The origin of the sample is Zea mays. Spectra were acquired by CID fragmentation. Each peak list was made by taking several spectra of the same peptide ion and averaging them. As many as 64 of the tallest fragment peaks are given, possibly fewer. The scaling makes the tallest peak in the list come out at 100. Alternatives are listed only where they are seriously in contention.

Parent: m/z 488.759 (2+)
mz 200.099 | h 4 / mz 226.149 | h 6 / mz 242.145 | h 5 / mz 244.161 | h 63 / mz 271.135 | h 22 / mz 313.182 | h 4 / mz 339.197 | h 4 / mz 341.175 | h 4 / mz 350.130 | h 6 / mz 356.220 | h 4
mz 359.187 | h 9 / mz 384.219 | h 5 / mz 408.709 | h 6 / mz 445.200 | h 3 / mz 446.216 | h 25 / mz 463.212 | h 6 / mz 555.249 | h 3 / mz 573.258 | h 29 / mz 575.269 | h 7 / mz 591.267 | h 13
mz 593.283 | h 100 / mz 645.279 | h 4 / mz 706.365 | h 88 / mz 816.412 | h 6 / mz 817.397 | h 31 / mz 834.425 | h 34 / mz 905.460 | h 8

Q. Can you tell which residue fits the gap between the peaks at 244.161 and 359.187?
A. Measured gap 115.026 versus residue mass 115.027: a match to aspartate (D).

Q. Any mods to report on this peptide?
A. No modification to report.

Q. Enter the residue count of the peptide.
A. Number of residues: 9.

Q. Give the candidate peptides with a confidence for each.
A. AAQIFSDPK 99%

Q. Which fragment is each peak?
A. 244.161 -> y2 | 359.187 -> y3 | 446.216 -> y4 | 593.283 -> y5 | 706.365 -> y6 | 834.425 -> y7 | 905.460 -> y8 | 271.135 -> b3 | 384.219 -> b4 | 226.149 -> y2-H2O | 341.175 -> y3-H2O | 575.269 -> y5-H2O | 816.412 -> y7-H2O | 817.397 -> y7-NH3 | 408.709 -> y7-H2O 2+ | 356.220 -> a4 | 200.099 -> internal AQ | 242.145 -> internal QI | 313.182 -> internal AQI | 350.130 -> internal FSD | 463.212 -> internal IFSD

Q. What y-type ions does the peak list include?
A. y2, y3, y4, y5, y6, y7 and y8.